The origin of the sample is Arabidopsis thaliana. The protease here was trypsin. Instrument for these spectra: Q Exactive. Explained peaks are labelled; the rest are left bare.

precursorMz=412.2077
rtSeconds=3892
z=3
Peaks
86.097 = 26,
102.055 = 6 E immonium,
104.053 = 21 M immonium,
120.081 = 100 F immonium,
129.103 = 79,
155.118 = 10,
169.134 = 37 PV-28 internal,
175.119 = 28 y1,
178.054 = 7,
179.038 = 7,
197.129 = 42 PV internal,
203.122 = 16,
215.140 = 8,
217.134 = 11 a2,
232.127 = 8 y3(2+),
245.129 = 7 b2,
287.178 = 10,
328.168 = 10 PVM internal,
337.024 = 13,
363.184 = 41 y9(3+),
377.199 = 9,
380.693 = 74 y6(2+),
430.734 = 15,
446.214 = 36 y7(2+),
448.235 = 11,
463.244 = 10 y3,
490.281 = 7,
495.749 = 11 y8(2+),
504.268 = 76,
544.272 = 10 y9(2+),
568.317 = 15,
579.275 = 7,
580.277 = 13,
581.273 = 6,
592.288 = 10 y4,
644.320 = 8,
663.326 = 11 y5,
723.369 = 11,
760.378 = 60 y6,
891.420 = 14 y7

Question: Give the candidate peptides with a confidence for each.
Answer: FPVMPAEC(+57.02)KR - 99%